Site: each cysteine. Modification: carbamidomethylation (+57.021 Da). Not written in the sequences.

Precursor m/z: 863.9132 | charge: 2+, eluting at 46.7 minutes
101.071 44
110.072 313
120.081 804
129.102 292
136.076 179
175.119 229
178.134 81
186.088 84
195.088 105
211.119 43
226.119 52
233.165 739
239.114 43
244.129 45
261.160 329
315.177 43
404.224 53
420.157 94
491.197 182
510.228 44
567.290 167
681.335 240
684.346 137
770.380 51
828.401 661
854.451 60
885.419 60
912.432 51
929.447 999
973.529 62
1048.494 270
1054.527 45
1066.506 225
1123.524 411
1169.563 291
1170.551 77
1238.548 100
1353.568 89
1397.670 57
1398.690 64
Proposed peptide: LFLDDGHTFNYQTR [0.99]
PTMs: none; Molecular formula: C78H111N21O24; Precursor mass error: +0.4 ppm; Intensity explained: 77%; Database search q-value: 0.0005; Organism: Mus musculus; Order taken from the database: L1-F2, Q12-T13
Annotation:
929.45 y7
120.08 F immonium
233.17 a2
828.40 y6
1123.52 y9
261.16 b2
110.07 H immonium
1048.49 y8-H2O
681.34 y5
175.12 y1
1066.51 y8
136.08 Y immonium
567.29 y4
195.09 internal GH
1238.55 y10
1353.57 y11
404.22 y3
912.43 y7-NH3
101.07 Q immonium
239.11 internal HT
211.12 internal HT-CO

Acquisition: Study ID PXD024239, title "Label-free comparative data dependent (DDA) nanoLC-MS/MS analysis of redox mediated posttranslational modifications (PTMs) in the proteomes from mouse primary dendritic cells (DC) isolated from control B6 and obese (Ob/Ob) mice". Organism(s): Mus musculus. Proteolysis: trypsin. For these measurements the instrument was Q Exactive HF.